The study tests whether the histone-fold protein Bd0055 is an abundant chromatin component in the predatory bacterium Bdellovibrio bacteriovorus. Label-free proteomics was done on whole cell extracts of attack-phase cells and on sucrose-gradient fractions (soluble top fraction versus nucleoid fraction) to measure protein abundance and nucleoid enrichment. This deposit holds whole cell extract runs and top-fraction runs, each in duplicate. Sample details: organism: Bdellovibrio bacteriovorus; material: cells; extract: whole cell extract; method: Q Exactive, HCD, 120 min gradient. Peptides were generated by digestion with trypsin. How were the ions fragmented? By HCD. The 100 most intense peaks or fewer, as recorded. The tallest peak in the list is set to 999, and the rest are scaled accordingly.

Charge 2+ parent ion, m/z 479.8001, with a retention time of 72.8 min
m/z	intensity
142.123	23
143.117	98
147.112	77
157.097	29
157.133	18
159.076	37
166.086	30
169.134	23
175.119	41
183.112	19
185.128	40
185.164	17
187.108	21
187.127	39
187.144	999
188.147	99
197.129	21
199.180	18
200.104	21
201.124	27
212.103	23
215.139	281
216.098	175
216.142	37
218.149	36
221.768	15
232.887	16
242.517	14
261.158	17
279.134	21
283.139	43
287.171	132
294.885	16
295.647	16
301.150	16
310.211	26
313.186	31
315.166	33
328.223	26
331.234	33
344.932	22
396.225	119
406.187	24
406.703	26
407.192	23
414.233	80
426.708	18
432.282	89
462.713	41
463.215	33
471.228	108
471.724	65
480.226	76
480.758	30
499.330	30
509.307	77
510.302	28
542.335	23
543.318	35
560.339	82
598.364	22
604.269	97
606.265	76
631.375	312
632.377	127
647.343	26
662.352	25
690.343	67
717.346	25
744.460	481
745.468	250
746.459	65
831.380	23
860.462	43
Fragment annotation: 147.11: y(1) +K, 218.15: y(2) +A, 331.23: y(3) +I, 432.28: y(4) +T, 560.34: y(5) +Q, 631.38: y(6) +A, 744.46: y(7) +L, 215.14: b(2) +TL, 328.22: b(3) +L, 201.12: y(2)-17, 542.34: y(5)-18, 543.32: y(5)-17, 197.13: b(2)-18, 310.21: b(3)-18, 509.31: b(5)-18, 187.14: a(2), 157.13: internal-LA-28, 185.13: internal-LA, 200.10: internal-AQ, 283.14: internal-AQT-18, 301.15: internal-AQT, 313.19: internal-LAQ, 414.23: internal-LAQT, 188.15: a(2) 13C, 216.14: b(2) 13C, 632.38: y(6) 13C, 745.47: y(7) 13C
Peptide call: TLLAQTIAK
Probability: 0.99
Chemical formula: C43H79N11O13; Calculated mass: 957.5859 Da; Precursor mass error: -0.2 ppm; Share of listed intensity explained: 63%; Cleavages seen: 7 of 8; Neutral mass: 957.586 Da; Residues the ladder does not order: T1-L2